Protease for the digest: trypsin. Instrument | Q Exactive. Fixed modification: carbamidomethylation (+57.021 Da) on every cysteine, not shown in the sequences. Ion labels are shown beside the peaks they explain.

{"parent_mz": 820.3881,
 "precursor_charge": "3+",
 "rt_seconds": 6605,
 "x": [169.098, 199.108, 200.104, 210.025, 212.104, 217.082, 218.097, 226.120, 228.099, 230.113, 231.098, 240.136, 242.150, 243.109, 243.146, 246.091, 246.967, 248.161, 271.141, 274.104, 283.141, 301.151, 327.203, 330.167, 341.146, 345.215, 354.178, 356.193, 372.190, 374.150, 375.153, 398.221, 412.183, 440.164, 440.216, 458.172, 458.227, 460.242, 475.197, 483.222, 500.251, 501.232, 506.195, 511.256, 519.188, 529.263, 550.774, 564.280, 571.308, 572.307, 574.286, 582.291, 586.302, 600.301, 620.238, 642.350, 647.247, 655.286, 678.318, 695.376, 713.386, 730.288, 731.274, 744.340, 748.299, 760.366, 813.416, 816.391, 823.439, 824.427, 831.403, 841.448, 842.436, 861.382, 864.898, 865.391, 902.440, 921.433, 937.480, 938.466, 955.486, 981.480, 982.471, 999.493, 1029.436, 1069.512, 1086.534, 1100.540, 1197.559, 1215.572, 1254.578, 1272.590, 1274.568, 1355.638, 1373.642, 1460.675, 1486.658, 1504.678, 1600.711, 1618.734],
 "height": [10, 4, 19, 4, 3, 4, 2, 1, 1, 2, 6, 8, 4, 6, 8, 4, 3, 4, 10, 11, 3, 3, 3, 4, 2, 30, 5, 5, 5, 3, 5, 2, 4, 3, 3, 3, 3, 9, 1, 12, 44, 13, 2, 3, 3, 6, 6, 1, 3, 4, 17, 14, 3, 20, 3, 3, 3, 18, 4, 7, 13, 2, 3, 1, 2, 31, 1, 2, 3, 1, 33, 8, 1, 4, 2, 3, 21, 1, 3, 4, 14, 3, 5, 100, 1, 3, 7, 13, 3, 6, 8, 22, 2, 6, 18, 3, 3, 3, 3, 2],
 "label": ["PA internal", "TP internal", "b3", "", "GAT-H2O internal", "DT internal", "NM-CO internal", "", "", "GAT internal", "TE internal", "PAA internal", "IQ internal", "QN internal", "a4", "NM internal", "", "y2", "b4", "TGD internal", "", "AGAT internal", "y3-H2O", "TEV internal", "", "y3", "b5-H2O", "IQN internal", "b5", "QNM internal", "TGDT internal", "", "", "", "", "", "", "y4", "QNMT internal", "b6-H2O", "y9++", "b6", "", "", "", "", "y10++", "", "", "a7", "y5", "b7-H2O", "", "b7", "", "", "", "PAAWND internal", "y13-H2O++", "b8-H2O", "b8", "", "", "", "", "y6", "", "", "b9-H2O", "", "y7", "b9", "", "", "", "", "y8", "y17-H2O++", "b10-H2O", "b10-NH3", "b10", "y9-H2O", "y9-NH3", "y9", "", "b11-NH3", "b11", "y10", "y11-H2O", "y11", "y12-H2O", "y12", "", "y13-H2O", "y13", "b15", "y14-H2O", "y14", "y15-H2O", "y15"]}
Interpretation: AAGATEVIQNMTGDTPAAWNDPTK
Probability: 0.99
Calculated monoisotopic mass: 2458.1435 Da | Explained intensity: 88% | Backbone bonds with an ion: 20 of 23 | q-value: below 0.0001